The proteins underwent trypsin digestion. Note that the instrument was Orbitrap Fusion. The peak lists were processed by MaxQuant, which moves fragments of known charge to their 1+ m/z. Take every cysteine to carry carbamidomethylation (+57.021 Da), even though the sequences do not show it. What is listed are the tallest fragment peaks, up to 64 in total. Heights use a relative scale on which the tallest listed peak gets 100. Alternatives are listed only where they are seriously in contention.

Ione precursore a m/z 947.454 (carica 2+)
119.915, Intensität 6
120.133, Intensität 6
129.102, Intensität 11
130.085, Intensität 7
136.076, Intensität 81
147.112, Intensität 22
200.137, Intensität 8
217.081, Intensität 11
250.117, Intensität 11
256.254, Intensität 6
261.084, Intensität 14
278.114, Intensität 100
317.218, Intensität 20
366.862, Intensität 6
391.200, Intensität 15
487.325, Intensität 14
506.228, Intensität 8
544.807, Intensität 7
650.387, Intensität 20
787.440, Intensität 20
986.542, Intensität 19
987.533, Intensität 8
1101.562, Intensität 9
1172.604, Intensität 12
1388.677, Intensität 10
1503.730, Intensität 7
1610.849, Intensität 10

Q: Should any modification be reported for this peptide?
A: None to report.

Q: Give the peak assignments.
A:
147.112	y1 +K
317.218	y3 +GI
487.325	y5 +GI
650.387	y6 +Y
787.440	y7 +H
986.542	y9 +AQ
1101.562	y10 +D
1172.604	y11 +A
1388.677	y13 +SE
1503.730	y14 +D
278.114	b2 +YN
391.200	b3 +L
506.228	b4 +D
129.102	y1-H2O
130.085	y1-NH3
261.084	b2-NH3
250.117	a2
217.081	internal SE
136.076	Imm-Y

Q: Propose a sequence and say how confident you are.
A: YNLDSEADAQHYGIGIK
Match confidence: almost certain
Next best: none

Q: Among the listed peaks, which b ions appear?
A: b2, b3 and b4.

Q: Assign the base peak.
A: m/z 278.114 represents b2, namely the first 2 residues (YN), charge 1+.

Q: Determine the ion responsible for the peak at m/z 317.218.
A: For m/z 317.218, the assignment is y3: the last 3 residues (GIK), charge 1+.

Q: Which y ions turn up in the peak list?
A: y1, y3, y5, y6, y7, y9, y10, y11, y13 and y14.